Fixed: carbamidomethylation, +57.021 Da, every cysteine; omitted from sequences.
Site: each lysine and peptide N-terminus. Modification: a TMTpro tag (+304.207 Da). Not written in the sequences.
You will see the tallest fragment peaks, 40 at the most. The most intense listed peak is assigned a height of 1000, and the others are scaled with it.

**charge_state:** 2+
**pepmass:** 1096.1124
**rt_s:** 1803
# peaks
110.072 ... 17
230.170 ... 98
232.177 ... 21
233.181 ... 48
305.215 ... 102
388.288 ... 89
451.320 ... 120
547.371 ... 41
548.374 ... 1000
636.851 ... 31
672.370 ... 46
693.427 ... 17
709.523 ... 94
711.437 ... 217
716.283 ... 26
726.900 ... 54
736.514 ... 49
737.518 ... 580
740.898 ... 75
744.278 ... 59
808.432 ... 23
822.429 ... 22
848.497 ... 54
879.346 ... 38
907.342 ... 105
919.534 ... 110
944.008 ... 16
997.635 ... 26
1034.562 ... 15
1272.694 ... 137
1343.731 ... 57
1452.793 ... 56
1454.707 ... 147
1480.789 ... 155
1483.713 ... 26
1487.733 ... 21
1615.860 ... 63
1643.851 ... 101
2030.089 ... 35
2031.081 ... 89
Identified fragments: imm. H (110.072), intact tag (305.215), y1 (451.320), y2 (548.374), b5++ (636.851), b6++ (672.370), y3-H2O (693.427), a1 (709.523), y3 (711.437), b1 (737.518), b7++ (740.898), int. PYCN(+0.98)AH (744.278), b8++ (822.429), y4 (848.497), y5 (919.534), b3 (997.635), y6 (1034.562), b5 (1272.694), b6 (1343.731), a7 (1452.793), y9 (1454.707), b7 (1480.789), a8 (1615.860), b8 (1643.851)
Proposed peptides:
#1 KPYCN(+0.98)AHYPK	near certain, 99%
Modifications: deamidation on N5
Theoretical neutral mass: 2190.2077 Da
Precursor error: +1.1 ppm
Bond coverage: 8 of 9
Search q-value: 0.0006
Observed mass: 2190.210 Da

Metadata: The sample was taken from Homo sapiens. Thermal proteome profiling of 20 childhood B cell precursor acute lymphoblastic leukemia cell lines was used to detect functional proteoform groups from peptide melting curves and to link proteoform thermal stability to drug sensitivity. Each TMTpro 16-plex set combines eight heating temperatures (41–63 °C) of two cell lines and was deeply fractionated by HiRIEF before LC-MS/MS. The sample: material: cells; health: childhood B cell precursor acute lymphoblastic leukemia; extract: soluble protein after heat treatment; fraction: 55. Proteolytic enzyme: trypsin. MS/MS on Q Exactive HF, fragmentation by HCD.